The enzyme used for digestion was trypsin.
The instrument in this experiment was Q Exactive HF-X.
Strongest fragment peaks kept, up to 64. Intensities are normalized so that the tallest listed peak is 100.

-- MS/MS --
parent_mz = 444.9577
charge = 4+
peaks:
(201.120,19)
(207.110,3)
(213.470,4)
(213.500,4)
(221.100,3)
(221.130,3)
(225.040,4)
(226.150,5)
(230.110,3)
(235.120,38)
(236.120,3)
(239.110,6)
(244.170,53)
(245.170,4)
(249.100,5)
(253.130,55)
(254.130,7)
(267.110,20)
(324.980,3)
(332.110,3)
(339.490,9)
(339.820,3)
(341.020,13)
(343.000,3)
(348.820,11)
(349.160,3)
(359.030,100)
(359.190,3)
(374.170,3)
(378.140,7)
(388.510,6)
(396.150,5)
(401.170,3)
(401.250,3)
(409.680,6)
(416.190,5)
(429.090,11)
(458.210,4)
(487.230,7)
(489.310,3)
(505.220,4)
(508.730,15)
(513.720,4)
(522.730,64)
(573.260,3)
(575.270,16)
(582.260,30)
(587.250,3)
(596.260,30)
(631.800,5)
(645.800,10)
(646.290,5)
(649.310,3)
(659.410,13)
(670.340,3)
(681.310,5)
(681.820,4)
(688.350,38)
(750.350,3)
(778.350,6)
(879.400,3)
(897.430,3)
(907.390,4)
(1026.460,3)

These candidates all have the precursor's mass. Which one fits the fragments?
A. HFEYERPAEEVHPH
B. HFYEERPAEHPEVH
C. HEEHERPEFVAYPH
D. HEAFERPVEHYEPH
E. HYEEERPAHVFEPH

It is C, HEEHERPEFVAYPH. Looking at matched b and y ions, we get 2 for A, 1 for B, 12 for C, 2 for D and 1 for E.

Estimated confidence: 99%
Assignments: {"235.12": "y2-H2O+", "239.11": "a2+", "249.10": "b2-H2O+", "253.13": "y2+", "267.11": "b2+", "348.82": "b8+++", "374.17": "int. PEF", "378.14": "b3-H2O+", "396.15": "b3+", "401.17": "b6-NH3++", "409.68": "b6++", "416.19": "y3+", "458.21": "b7++", "487.23": "y4+", "513.72": "b8-H2O++", "522.73": "b8++", "587.25": "b9-H2O++", "596.26": "b9++", "645.80": "b10++", "681.31": "b11++"}